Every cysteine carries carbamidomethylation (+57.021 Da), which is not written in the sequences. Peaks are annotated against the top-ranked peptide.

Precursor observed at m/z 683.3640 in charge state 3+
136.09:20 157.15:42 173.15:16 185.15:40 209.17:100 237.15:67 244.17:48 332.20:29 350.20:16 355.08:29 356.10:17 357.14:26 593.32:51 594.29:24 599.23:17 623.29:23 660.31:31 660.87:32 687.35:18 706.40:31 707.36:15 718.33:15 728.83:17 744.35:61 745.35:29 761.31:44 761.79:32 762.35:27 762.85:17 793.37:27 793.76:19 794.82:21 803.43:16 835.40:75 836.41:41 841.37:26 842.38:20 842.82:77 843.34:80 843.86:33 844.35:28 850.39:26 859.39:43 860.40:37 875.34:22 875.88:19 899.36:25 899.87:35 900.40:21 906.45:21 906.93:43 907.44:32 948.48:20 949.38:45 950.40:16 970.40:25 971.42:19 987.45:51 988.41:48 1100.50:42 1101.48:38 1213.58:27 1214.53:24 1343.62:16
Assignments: y2 244.17 | y6 744.35 | y7 859.39 | y8 987.45 | y9 1100.50 | y10 1213.58 | y12++ 728.83 | y14++ 850.39 | y15++ 906.93 | b2 237.15 | b3 350.20 | b5 593.32 | b6 706.40 | b7 835.40 | b8 948.48 | y3-H2O 355.08 | y8-NH3 970.40 | b3-H2O 332.20 | b12-H2O++ 687.35 | a2 209.17 | b5 M+1 594.29 | b6 M+1 707.36 | y6 M+1 745.35 | b7 M+1 836.41 | y8-NH3 M+1 971.42 | y10 M+1 1214.53
Ranked matches:
#1 HVIQDIELLQDSQREPK, probability 99%
Chemical formula: C88H146N26O30; Calculated monoisotopic mass: 2047.0698 Da; Intensity explained: 46%; Bond coverage: 10 of 16; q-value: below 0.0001; Organism: Trichodesmium erythraeum; Precursor neutral mass: 2047.070 Da

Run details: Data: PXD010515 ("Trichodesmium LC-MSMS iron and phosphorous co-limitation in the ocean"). The sample was taken from Trichodesmium erythraeum IMS101. Conditions of this sample: strain: IMS101. Peptides were produced with trypsin as the protease. The data come from Orbitrap Fusion. Fragment m/z values are accurate only to about 0.5.